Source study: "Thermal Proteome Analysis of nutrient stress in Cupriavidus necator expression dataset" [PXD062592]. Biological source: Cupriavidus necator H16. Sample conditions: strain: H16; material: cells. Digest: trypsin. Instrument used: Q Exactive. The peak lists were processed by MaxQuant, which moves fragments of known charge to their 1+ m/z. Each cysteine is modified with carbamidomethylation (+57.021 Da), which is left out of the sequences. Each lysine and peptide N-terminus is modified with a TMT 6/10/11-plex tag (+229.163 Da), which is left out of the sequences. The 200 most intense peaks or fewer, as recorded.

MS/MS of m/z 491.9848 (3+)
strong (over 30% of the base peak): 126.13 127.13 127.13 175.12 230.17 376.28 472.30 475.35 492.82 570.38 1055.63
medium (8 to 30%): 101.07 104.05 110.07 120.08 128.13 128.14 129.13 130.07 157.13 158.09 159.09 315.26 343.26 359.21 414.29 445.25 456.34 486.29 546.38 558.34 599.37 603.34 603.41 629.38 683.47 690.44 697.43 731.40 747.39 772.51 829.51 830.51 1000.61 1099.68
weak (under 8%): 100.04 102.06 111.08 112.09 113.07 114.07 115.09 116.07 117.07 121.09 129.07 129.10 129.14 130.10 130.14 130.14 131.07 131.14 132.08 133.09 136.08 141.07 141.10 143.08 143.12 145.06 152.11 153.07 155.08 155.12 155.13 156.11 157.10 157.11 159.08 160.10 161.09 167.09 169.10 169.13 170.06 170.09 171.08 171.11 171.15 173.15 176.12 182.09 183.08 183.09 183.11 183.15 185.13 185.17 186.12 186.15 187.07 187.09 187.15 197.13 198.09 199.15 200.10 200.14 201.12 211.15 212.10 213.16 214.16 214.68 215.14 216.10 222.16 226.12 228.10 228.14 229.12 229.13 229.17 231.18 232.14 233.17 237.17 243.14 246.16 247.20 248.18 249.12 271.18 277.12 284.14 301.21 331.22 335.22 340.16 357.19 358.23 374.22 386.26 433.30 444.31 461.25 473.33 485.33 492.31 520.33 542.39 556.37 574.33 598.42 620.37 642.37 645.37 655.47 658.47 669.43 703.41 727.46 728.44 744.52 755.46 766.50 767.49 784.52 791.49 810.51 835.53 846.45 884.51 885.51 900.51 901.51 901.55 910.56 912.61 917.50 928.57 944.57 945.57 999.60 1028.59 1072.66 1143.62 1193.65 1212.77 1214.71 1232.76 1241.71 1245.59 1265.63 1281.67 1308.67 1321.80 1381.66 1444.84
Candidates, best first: {"IINITSGAVK": "99%"}
Modifications: only the fixed ones; Calculated mass: 1472.9332 Da; Precursor mass error: -0.4 ppm; Taxon: Cupriavidus necator; Measured neutral mass: 1472.933 Da
Marked peaks: {"376.28": "y1", "475.35": "y2", "546.38": "y3", "603.41": "y4", "690.44": "y5", "791.49": "y6", "343.26": "b1", "456.34": "b2", "570.38": "b3", "683.47": "b4", "784.52": "b5", "928.57": "b7", "999.60": "b8", "766.50": "b5-H2O", "767.49": "b5-NH3", "910.56": "b7-H2O", "315.26": "a1", "542.39": "a3", "655.47": "a4", "198.09": "SGA-H2O internal", "216.10": "SGA internal", "228.14": "GAV internal", "230.17": "intact tag", "126.13": "tag reporter", "127.13": "tag reporter", "127.13": "tag reporter", "128.13": "tag reporter", "128.14": "tag reporter", "129.13": "tag reporter", "129.14": "tag reporter", "130.14": "tag reporter", "130.14": "tag reporter", "131.14": "tag reporter", "231.18": "intact tag 13C"}